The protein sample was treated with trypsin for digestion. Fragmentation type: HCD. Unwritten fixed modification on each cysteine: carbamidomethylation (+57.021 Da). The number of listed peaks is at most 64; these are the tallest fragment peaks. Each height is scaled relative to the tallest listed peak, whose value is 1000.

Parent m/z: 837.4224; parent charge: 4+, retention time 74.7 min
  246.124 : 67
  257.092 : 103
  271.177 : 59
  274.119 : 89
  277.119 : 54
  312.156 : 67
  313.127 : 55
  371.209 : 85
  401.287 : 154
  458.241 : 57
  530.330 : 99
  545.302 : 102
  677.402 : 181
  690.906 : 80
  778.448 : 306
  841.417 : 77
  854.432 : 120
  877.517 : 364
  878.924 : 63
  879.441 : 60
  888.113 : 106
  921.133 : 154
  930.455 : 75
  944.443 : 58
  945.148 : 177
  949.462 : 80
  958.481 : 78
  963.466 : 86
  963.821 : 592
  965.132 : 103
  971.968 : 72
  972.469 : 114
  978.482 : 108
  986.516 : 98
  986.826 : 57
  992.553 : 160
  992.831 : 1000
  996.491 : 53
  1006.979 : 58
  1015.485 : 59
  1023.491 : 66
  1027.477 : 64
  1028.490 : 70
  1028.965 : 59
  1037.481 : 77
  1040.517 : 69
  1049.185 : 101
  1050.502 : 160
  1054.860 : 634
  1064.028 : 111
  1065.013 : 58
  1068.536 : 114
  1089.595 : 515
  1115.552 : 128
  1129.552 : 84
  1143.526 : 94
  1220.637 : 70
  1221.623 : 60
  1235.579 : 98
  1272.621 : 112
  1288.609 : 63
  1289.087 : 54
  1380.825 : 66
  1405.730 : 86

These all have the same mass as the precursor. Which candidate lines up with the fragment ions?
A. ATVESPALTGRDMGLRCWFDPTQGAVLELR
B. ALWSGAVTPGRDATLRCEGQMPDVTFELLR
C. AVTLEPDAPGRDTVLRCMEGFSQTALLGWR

Answer B: ALWSGAVTPGRDATLRCEGQMPDVTFELLR.

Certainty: 99%
Assignments: {"992.831": "y27 3+", "1054.860": "y28 3+", "963.821": "y26 3+", "1089.595": "y9", "877.517": "y7", "778.448": "y6", "677.402": "y5", "992.553": "y8", "921.133": "y24 3+", "401.287": "y3", "854.432": "y22 3+", "1068.536": "y18 2+", "1272.621": "y22-NH3 2+", "1064.028": "b20 2+", "888.113": "y23 3+", "545.302": "y9 2+", "530.330": "y4", "1235.579": "b23 2+", "274.119": "int WS", "1405.730": "y12", "371.209": "b3", "1129.552": "b21 2+", "1220.637": "y10", "246.124": "int WS-CO", "312.156": "int PDV", "271.177": "y2-NH3", "458.241": "b4", "277.119": "int FE"}